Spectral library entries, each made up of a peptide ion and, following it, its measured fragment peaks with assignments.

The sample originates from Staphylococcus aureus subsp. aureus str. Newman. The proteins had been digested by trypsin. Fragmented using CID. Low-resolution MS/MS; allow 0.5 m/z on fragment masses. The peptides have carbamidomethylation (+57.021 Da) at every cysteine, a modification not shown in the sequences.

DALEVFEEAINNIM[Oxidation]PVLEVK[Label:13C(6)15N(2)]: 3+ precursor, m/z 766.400
365.3 / 13 "y3-18"; 383.3 / 13 "y3"; 420.4 / 11 "y7^2"; 429.2 / 15 "b4"; 439.3 / 10; 476.6 / 11;
528.3 / 29 "b5"; 533.1 / 11; 591.1 / 16 "y10^2"; 647.6 / 31 "y11^2"; 673.5 / 16 "b12^2"; 675.6 / 19 "b6 or y6-17";
683.1 / 24 "y12^2"; 692.5 / 78 "y6"; 693.3 / 12; 699.0 / 16; 730.1 / 41 "b13^2"; 737.1 / 10;
738.4 / 13; 739.3 / 13; 744.0 / 13; 745.2 / 11; 747.7 / 24 "y13^2"; 748.5 / 43;
749.5 / 23; 751.9 / 12; 753.8 / 12; 754.6 / 10; 755.3 / 14; 804.0 / 31;
812.2 / 20 "y14^2"; 818.6 / 10; 839.6 / 100 "y7"; 840.5 / 28 "y7 M+1"; 877.0 / 32; 877.6 / 21;
885.7 / 77 "y15^2"; 901.8 / 16 "b16^2"; 903.4 / 12; 912.5 / 11; 913.6 / 12; 914.9 / 11;
918.0 / 12; 921.2 / 10; 926.7 / 28; 931.6 / 17; 932.9 / 13; 933.7 / 25 "b8";
935.3 / 23 "y16^2"; 952.7 / 12 "y8"; 953.7 / 12; 958.2 / 15 "b17^2"; 986.4 / 17; 991.1 / 26;
1000.3 / 15; 1004.4 / 34 "b9"; 1022.6 / 17 "b18^2"; 1036.5 / 10; 1056.9 / 10; 1066.8 / 23 "y9";
1117.8 / 22 "b10"; 1180.6 / 13 "y10"; 1345.7 / 16 "b12"; 1607.0 / 11
Estimated probability: 0.99

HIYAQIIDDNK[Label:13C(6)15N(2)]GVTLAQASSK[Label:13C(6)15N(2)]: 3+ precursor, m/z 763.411
223.0 / 2; 251.1 / 6 "b2"; 396.1 / 2 "b3-18"; 414.2 / 2 "b3"; 456.5 / 2; 497.3 / 2;
528.4 / 2; 570.4 / 2; 599.3 / 4 "y6"; 610.4 / 7 "y12^2"; 613.3 / 4 "b5"; 614.3 / 3;
659.1 / 2; 667.8 / 4; 668.5 / 2; 685.3 / 3; 689.1 / 2 "b12^2"; 704.4 / 2;
712.5 / 3 "y7"; 713.4 / 2; 724.6 / 4; 725.5 / 3; 726.4 / 8 "b6"; 727.6 / 3 "b6 M+1";
728.7 / 5; 732.8 / 2; 738.4 / 3 "b13^2"; 739.1 / 2; 743.9 / 2; 745.5 / 7;
746.4 / 3; 751.6 / 5; 754.4 / 2; 813.4 / 9 "y8"; 814.4 / 7; 822.5 / 2;
839.5 / 6 "b7"; 840.6 / 2 "b7 M+1"; 881.3 / 2; 894.2 / 2; 902.8 / 2 "y17^2"; 912.8 / 2;
913.6 / 5; 917.4 / 2; 937.9 / 5; 938.6 / 6; 954.6 / 4 "b8"; 961.5 / 2;
968.6 / 2; 969.6 / 16 "y10"; 970.5 / 4 "y10 M+1"; 971.6 / 2; 995.7 / 2; 1010.9 / 10 "y19-18^2 or y19-17^2";
1011.8 / 6; 1012.6 / 7; 1019.7 / 100 "y19^2"; 1020.6 / 13; 1069.7 / 4 "b9"; 1070.5 / 2 "b9 M+1";
1076.3 / 14 "y20^2"; 1077.4 / 3; 1183.7 / 2; 1449.9 / 2
Estimated probability: 0.99